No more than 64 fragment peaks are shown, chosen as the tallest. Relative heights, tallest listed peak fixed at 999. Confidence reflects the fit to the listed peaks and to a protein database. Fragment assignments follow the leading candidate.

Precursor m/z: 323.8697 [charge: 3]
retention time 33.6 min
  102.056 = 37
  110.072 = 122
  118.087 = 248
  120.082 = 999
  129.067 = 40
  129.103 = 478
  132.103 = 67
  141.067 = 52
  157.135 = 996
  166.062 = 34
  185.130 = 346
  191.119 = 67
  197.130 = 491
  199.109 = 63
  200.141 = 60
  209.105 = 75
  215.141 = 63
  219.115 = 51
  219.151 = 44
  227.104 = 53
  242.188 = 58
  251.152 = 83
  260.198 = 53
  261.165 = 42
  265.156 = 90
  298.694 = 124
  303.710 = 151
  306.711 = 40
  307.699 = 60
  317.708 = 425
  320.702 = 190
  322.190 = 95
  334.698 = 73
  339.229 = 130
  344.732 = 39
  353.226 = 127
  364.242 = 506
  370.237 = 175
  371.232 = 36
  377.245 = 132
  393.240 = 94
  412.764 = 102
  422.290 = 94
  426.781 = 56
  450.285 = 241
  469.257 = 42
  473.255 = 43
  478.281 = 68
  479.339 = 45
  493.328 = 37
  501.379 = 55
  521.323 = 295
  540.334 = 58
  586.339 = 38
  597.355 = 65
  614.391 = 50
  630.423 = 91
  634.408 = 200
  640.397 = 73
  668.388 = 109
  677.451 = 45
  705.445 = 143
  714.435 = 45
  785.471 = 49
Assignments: 118.087 (y1+ +V), 265.156 (y2+ +F), 473.255 (y4+ +HA), 586.339 (y5+ +I), 714.435 (y6+ +K), 785.471 (y7+ +A), 393.240 (y7++), 185.130 (b2+ +AL), 634.408 (b6+), 317.708 (b6++), 705.445 (b7+ +A), 353.226 (b7++), 479.339 (b5-H2O+), 157.135 (a2+), 677.451 (a7+), 191.119 (internal AF-CO), 200.141 (internal AK), 209.105 (internal HA), 219.115 (internal AF), 242.188 (internal KI), 251.152 (internal IH), 322.190 (internal IHA), 450.285 (internal AKIH), 469.257 (internal IHAF), 110.072 (immonium H), 120.082 (immonium F)
ID: ALAKIHAFV (near certain, 99%)
Modified residues: none; Theoretical neutral mass: 968.5807 Da; Error: +6.7 ppm; Intensity explained: 53%; Cleavages seen: 7 of 8; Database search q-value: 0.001; Protein: Cap-specific mRNA (nucleoside-2'-O-)-methyltransferase 1 (CMTR1, Q8N1G2); Organism: Homo sapiens; Observed mass: 968.587 Da; Stretches of unproven order: A1-L2

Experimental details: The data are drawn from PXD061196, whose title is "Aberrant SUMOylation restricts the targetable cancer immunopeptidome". This sample is of Homo sapiens origin. Conditions of this sample: strain: Karpas-1106P; material: cells (cell line); health: primary mediastinal large B-cell lymphoma; extract: HLA class-I bound peptides (W6/32 immunopurification). Measurement was carried out with no protease digestion. Acquired on Q Exactive with HCD.